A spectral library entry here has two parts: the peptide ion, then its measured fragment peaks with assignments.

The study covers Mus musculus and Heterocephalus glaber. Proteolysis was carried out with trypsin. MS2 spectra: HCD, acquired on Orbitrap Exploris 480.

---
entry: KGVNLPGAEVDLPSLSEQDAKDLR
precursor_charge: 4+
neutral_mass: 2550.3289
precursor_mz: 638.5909
peaks:
  120.08: 790
  129.10: 1161  # internal-GV-CO
  155.08: 348  # internal-PG
  157.10: 731  # internal-GV
  167.08: 701  # internal-PS-H2O
  173.13: 446  # internal-SL-CO
  175.12: 700  # y(1)
  185.09: 1376  # internal-PS
  201.12: 914  # internal-SL
  215.10: 736  # internal-VD
  227.92: 738
  227.96: 1562
  280.17: 918  # internal-LPS-H2O
  288.20: 5435  # y(2)
  298.18: 390  # internal-LPS
  326.13: 357
  333.70: 331  # b(7)^2
  355.16: 698  # internal-PGAE
  367.20: 444
  369.22: 341  # b(8)^2
  382.21: 423  # b(4)-NH3
  385.21: 536  # internal-PSLS
  403.23: 668  # y(3)
  433.74: 616  # b(9)^2
  453.57: 2546  # y(12)^3
  484.32: 654  # a(5)
  495.29: 676  # b(5)-NH3
  512.32: 2922  # b(5)
  531.26: 1213  # y(9)^2
  531.77: 688
  569.26: 1460  # internal-PGAEVD
  587.81: 1693  # y(10)^2
  598.37: 1385
  602.36: 1224  # y(5)
  622.32: 487  # y(11)-H2O^2
  627.33: 358
  631.32: 2317  # y(11)^2
  666.40: 2075  # b(7)
  670.84: 761  # y(12)-H2O^2
  671.83: 419
  679.85: 10000  # y(12)^2
  682.35: 338
  713.40: 468
  717.39: 1127  # y(6)
  736.39: 981  # y(13)^2
  737.43: 3057  # b(8)
  757.33: 491
  793.91: 765  # y(14)^2
  826.48: 487
  827.46: 573
  828.41: 414  # y(7)-NH3
  845.44: 1444  # y(7)
  866.47: 5635  # b(9)
  965.54: 462  # b(10)
  974.49: 1290  # y(8)
  1053.50: 418
  1061.52: 3196  # y(9)
  1071.50: 1528
  1080.57: 4177  # b(11)
  1174.60: 715  # y(10)
  1175.62: 511
  1193.66: 513  # b(12)
  1261.64: 1157  # y(11)
  1358.68: 724  # y(12)
Confidence: very high

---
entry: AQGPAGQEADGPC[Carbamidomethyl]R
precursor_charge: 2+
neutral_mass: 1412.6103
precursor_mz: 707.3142
peaks:
  163.52: 656
  170.94: 726
  173.40: 662
  227.94: 10000
  489.23: 3738  # y(4)
  579.25: 1316  # y(11)^2
  604.25: 885  # y(5)
  607.77: 1611  # y(12)^2
  611.40: 659
  675.28: 1632  # y(6)
  793.38: 799
  804.33: 1776  # y(7)
  989.41: 2411  # y(9)
  1060.44: 1185  # y(10)
  1214.53: 2275  # y(12)
  1458.15: 858
Confidence: very high